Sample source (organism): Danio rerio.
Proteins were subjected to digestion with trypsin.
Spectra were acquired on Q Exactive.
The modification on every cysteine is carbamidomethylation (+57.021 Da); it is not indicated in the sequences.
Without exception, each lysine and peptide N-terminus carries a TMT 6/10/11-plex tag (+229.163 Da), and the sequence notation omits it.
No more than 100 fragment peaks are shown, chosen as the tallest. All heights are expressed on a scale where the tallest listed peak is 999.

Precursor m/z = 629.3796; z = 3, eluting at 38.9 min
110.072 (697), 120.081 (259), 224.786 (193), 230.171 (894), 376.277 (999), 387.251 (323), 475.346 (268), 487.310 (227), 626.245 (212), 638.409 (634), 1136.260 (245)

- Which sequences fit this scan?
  {"KGEISFQYVK": 0.99}

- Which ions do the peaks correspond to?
  376.28: y1, 475.35: y2, 638.41: y3, 387.25: b3(2+), 487.31: b5(2+), 120.08: F immonium, 230.17: whole tag

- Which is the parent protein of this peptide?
  Glucosamine-6-phosphate isomerase 1 isoform X1 (gnpda1, A0AC58H6B4), residues 58 to 67.

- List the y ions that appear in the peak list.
  y1, y2 and y3.

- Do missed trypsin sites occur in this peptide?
  The count is 1, after K1.